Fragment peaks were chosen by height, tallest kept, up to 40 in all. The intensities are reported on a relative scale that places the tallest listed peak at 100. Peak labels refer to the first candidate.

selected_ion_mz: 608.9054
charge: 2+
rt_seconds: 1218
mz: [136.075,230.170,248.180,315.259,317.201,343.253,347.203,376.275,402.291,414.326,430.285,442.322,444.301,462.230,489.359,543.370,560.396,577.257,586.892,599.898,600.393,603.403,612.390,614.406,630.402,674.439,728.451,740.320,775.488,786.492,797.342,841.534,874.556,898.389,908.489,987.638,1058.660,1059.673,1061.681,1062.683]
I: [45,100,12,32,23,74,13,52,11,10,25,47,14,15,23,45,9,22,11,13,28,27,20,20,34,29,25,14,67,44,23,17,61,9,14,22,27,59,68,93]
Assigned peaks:
* 230.170 = cleaved tag
* 343.253 = b1
* 775.488 = y5
* 874.556 = y6
* 376.275 = y1
* 442.322 = b2
* 543.370 = b3
* 315.259 = a1
* 674.439 = y4
* 600.393 = p-NH3²⁺
* 603.403 = y3
* 728.451 = b5
* 489.359 = y2
* 614.406 = b4
* 841.534 = b6
* 599.898 = p-H2O²⁺
* 414.326 = a2
Ranking:
#1 (tmt)-LVTANLK(tmt) - 99%
Modifications: a TMT 6/10/11-plex tag on the N-terminus and a TMT 6/10/11-plex tag on K7
Chemical formula: C50[13C]8H103N11[15N]2O14
Precursor error: +0.5 ppm
Bonds covered: 6 of 6
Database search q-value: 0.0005
Organism: Chaetomium thermophilum

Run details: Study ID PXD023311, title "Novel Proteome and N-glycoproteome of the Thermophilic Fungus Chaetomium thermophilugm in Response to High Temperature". The sample is from Thermochaetoides thermophila. Conditions of this sample: strain: CGMCC 3.17990; material: mycelium; medium: CCM medium; time: 3 days growth; temperature: 30, 50 and 55 °C mixed in one TMT set; fraction: 8. Cleaved with trypsin. The spectra come from Q Exactive Plus, and fragmentation was by HCD.